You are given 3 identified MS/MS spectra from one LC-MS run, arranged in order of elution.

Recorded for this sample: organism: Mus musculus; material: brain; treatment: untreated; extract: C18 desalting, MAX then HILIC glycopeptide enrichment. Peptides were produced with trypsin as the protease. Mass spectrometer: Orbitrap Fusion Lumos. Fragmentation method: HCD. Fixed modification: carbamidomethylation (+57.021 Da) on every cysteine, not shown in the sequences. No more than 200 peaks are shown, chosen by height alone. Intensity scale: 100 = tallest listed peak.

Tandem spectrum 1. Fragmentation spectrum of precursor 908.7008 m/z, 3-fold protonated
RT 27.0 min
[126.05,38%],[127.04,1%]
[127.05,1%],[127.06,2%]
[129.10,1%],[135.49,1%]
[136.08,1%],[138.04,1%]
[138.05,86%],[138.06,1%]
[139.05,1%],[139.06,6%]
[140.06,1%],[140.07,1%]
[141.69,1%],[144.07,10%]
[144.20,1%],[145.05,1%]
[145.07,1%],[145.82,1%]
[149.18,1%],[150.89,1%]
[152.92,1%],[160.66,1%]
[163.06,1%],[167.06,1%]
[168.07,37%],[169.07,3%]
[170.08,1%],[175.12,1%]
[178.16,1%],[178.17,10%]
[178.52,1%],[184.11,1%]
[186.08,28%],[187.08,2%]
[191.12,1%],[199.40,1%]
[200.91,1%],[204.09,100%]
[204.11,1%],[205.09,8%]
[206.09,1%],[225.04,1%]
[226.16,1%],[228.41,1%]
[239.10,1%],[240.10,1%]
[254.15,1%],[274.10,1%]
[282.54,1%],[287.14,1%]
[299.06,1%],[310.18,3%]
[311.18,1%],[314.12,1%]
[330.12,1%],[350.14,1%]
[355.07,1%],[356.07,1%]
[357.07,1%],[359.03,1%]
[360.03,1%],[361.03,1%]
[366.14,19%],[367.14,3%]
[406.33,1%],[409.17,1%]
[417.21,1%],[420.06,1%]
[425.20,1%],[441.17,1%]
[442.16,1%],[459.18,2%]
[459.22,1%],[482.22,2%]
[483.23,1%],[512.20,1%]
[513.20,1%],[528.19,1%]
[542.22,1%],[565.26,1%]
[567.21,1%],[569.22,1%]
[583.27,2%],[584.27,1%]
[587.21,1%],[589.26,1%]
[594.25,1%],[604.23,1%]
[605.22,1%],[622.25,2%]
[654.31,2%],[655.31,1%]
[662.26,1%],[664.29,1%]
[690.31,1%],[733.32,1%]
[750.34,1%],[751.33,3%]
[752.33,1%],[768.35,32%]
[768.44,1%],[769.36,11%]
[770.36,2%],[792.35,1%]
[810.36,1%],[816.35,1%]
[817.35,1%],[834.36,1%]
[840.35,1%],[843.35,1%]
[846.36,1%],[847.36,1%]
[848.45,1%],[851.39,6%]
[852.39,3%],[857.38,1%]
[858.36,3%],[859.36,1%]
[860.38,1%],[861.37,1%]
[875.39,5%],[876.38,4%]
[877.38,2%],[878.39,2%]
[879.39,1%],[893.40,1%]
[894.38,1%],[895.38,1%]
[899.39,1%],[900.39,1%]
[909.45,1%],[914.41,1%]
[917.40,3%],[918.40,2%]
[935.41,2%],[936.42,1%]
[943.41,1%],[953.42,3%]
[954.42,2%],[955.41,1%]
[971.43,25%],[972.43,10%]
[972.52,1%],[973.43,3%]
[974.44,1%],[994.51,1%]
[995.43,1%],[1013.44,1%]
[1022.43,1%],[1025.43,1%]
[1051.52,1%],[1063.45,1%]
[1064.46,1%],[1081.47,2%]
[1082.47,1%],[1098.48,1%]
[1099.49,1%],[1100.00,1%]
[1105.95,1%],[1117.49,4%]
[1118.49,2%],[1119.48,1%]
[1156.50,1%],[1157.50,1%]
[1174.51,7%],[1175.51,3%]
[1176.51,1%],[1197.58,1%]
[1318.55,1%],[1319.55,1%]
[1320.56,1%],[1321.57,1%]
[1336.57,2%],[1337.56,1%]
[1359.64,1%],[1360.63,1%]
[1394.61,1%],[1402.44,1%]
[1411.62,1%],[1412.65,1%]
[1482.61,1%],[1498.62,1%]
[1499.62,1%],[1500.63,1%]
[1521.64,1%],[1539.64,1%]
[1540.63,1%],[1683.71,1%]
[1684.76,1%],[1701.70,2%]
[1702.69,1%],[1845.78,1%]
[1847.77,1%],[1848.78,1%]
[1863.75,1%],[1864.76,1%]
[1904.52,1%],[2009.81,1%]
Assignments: 129.10 is y1-H2O, 138.05 is oxonium HexNAc fragment, 139.06 is oxonium HexNAc fragment 13C, 140.06 is oxonium HexNAc fragment 13C2, 144.07 is oxonium HexNAc fragment, 145.07 is oxonium HexNAc fragment 13C, 168.07 is oxonium HexNAc-2H2O, 169.07 is oxonium HexNAc-2H2O 13C, 186.08 is oxonium HexNAc-H2O, 187.08 is oxonium HexNAc-H2O 13C, 204.09 is oxonium HexNAc, 205.09 is oxonium HexNAc 13C, 206.09 is oxonium HexNAc 13C2, 274.10 is internal-TGD, 310.18 is y2, 311.18 is y2 13C, 366.14 is oxonium HexHexNAc, 367.14 is oxonium HexHexNAc 13C, 459.18 is b5, 482.22 is y4, 483.23 is y4 13C, 512.20 is oxonium HexHexNAcFuc, 513.20 is oxonium HexHexNAcFuc 13C, 583.27 is y5, 584.27 is y5 13C, 594.25 is a6, 622.25 is b6, 654.31 is y6, 655.31 is y6 13C, 768.35 is Y0, 769.36 is Y0 13C, 770.36 is Y0 13C2, 971.43 is Y1, 972.43 is Y1 13C, 973.43 is Y1 13C2, 974.44 is Y1 13C3, 1117.49 is Y1+Fuc, 1118.49 is Y1+Fuc 13C, 1174.51 is Y2, 1175.51 is Y2 13C, 1176.51 is Y2 13C2, 1320.56 is Y2+Fuc, 1321.57 is Y2+Fuc 13C, 1336.57 is Y3
Assignment: NATGDYK, glycosylated (about 1956 Da of glycan, composition uncertain) (probable, 90%)
Precursor neutral mass: 2723.081 Da

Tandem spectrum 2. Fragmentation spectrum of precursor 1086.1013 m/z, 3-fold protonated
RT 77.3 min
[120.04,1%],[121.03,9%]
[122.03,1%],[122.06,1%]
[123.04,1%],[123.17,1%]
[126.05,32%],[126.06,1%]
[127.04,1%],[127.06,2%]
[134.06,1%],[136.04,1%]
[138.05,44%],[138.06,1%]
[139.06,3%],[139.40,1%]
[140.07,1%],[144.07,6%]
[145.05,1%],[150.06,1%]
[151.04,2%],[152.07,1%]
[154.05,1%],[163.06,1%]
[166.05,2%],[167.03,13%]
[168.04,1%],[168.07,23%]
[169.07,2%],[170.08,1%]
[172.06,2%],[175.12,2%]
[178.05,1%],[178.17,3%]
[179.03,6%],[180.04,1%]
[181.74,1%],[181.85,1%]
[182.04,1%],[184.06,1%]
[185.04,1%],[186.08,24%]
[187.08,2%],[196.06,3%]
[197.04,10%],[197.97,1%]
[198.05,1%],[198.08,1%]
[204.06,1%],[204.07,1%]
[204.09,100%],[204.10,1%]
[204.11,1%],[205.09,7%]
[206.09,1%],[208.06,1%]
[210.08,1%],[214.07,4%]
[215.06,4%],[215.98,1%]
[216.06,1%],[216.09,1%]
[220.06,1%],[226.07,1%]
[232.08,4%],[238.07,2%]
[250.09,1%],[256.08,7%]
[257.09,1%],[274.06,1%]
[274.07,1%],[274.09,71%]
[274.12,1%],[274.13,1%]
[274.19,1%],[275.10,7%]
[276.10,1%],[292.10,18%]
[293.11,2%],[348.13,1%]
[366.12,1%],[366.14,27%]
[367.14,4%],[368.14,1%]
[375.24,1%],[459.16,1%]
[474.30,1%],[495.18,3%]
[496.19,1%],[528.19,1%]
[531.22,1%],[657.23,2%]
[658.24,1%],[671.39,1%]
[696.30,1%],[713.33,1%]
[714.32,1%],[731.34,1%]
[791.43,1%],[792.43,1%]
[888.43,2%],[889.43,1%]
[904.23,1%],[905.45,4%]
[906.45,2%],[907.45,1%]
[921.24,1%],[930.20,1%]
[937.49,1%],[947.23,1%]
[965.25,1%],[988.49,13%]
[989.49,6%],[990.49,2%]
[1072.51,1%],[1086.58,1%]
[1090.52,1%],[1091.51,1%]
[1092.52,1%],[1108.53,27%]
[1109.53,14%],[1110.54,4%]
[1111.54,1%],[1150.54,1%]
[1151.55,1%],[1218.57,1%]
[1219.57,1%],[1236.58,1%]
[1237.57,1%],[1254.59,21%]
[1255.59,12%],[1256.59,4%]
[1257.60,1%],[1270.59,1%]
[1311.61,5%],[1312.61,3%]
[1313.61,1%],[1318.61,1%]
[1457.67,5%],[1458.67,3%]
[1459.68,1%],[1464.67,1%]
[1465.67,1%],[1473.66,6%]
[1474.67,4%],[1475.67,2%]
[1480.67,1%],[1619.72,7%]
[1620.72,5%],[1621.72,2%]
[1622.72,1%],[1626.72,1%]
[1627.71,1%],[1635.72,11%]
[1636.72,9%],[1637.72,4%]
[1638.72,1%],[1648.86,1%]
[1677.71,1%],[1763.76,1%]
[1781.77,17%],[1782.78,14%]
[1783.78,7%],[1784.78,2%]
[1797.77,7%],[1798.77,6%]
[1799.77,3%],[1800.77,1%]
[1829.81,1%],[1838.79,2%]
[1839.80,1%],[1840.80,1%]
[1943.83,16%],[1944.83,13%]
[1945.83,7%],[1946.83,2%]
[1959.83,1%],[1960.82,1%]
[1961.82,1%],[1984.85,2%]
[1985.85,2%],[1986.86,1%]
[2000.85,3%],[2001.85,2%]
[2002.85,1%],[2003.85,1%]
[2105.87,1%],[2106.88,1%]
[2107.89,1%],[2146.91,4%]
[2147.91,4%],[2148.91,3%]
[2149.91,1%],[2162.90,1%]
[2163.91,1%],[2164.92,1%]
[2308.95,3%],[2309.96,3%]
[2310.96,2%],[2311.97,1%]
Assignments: 138.05 is oxonium HexNAc fragment, 139.06 is oxonium HexNAc fragment 13C, 144.07 is oxonium HexNAc fragment, 168.07 is oxonium HexNAc-2H2O, 169.07 is oxonium HexNAc-2H2O 13C, 175.12 is y1, 186.08 is oxonium HexNAc-H2O, 187.08 is oxonium HexNAc-H2O 13C, 204.09 is oxonium HexNAc, 205.09 is oxonium HexNAc 13C, 206.09 is oxonium HexNAc 13C2, 274.09 is oxonium NeuAc-H2O, 292.10 is oxonium NeuAc, 293.11 is oxonium NeuAc 13C, 366.14 is oxonium HexHexNAc, 367.14 is oxonium HexHexNAc 13C, 368.14 is oxonium HexHexNAc 13C2, 375.24 is y3, 657.23 is oxonium HexHexNAcNeuAc, 658.24 is oxonium HexHexNAcNeuAc 13C, 905.45 is Y0, 906.45 is Y0 13C, 907.45 is Y0 13C2, 1108.53 is Y1, 1109.53 is Y1 13C, 1110.54 is Y1 13C2, 1111.54 is Y1 13C3, 1254.59 is Y1+Fuc, 1255.59 is Y1+Fuc 13C, 1256.59 is Y1+Fuc 13C2, 1257.60 is Y1+Fuc 13C3, 1311.61 is Y2, 1312.61 is Y2 13C, 1313.61 is Y2 13C2, 1457.67 is Y2+Fuc, 1458.67 is Y2+Fuc 13C, 1459.68 is Y2+Fuc 13C2, 1473.66 is Y3, 1474.67 is Y3 13C, 1475.67 is Y3 13C2, 1635.72 is Y4, 1636.72 is Y4 13C, 1637.72 is Y4 13C2, 1638.72 is Y4 13C3, 1797.77 is Y5, 1798.77 is Y5 13C, 1799.77 is Y5 13C2, 1800.77 is Y5 13C3
Assignment: AMDN[Glycan:HexNAc4Hex5Fuc1NeuAc2]VTVR (probable, 90%)
Elemental formula: C126H210N18O78S
Backbone bonds with an ion: 2 of 7
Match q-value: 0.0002
Precursor neutral mass: 3255.282 Da

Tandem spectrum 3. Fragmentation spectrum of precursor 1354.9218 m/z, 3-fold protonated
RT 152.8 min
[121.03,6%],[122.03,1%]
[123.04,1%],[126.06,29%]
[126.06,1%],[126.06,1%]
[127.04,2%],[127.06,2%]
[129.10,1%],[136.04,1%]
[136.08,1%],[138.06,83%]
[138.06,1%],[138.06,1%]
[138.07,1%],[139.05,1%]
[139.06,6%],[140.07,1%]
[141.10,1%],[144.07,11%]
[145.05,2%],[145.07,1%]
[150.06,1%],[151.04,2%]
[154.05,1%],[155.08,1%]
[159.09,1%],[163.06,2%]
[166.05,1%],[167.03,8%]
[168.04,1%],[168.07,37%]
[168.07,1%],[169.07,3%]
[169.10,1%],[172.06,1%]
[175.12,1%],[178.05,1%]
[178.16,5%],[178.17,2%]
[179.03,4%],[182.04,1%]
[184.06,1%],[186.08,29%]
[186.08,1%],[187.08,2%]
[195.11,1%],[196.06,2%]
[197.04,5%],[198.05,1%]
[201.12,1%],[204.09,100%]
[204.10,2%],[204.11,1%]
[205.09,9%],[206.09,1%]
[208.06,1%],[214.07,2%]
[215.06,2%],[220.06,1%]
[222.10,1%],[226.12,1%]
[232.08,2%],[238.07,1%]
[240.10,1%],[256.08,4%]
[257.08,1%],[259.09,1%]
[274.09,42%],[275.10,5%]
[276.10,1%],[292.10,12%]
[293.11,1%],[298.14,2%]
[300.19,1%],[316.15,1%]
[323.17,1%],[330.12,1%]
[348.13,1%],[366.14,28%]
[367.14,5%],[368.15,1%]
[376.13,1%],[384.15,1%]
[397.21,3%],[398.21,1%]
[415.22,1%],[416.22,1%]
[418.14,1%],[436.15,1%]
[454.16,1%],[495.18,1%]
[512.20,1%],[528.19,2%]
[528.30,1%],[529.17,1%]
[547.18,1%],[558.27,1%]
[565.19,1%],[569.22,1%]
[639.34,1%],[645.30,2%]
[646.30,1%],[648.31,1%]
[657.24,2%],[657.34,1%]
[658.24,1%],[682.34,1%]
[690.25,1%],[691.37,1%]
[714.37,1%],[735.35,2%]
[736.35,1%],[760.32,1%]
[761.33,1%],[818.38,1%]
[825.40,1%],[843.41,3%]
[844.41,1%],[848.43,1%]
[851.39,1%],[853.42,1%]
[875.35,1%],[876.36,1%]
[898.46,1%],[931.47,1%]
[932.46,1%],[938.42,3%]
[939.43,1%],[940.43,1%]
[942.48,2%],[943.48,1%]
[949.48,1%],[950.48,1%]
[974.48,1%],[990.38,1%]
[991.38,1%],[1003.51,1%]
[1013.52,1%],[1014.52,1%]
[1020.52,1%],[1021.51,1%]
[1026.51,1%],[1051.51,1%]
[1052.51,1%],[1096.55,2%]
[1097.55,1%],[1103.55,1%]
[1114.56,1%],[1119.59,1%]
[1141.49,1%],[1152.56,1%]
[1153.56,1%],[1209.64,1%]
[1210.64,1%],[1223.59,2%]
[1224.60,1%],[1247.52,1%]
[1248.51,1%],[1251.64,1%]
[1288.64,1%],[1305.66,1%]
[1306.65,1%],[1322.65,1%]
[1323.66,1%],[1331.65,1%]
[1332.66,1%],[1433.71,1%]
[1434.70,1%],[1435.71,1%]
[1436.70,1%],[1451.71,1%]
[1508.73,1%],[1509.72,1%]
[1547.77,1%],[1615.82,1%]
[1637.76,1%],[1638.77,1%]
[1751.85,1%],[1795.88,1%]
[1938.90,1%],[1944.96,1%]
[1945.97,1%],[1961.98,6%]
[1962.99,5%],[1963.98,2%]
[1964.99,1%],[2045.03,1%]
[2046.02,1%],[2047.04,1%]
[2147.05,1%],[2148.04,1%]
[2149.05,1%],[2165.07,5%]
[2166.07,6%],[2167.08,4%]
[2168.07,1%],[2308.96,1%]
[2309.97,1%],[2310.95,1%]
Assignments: 129.10 is y1-H2O, 138.06 is oxonium HexNAc fragment, 144.07 is oxonium HexNAc fragment, 145.07 is oxonium HexNAc fragment 13C, 168.07 is oxonium HexNAc-2H2O, 169.07 is oxonium HexNAc-2H2O 13C, 186.08 is oxonium HexNAc-H2O, 187.08 is oxonium HexNAc-H2O 13C, 201.12 is internal-VT, 204.09 is oxonium HexNAc, 205.09 is oxonium HexNAc 13C, 206.09 is oxonium HexNAc 13C2, 274.09 is oxonium NeuAc-H2O, 275.10 is oxonium NeuAc-H2O 13C, 276.10 is oxonium NeuAc-H2O 13C2, 292.10 is oxonium NeuAc, 293.11 is oxonium NeuAc 13C, 298.14 is b3-H2O, 300.19 is internal-VTV, 316.15 is b3, 366.14 is oxonium HexHexNAc, 367.14 is oxonium HexHexNAc 13C, 368.15 is oxonium HexHexNAc 13C2, 376.13 is internal-SCQ, 397.21 is b4-H2O, 398.21 is b4-H2O 13C, 415.22 is b4, 416.22 is b4 13C, 528.19 is oxonium Hex2HexNAc, 528.30 is b5, 657.24 is oxonium HexHexNAcNeuAc, 658.24 is oxonium HexHexNAcNeuAc 13C, 735.35 is y6, 736.35 is y6 13C, 843.41 is b8, 844.41 is b8 13C, 942.48 is b9, 943.48 is b9 13C, 949.48 is y8, 950.48 is y8 13C, 1013.52 is b10, 1014.52 is b10 13C, 1020.52 is y9, 1096.55 is b11-H2O, 1097.55 is b11-H2O 13C, 1209.64 is b12-H2O, 1210.64 is b12-H2O 13C, 1434.70 is y13, 1435.71 is y13 13C, 1436.70 is y13 13C2, 1961.98 is Y0, 1962.99 is Y0 13C, 1963.98 is Y0 13C2, 1964.99 is Y0 13C3, 2165.07 is Y1, 2166.07 is Y1 13C, 2167.08 is Y1 13C2, 2168.07 is Y1 13C3
Assignment: DVTVIEGEVATISCQVNK with an N-glycan of about 2101 Da, composition not settled (probable, 90%)
Precursor neutral mass: 4061.744 Da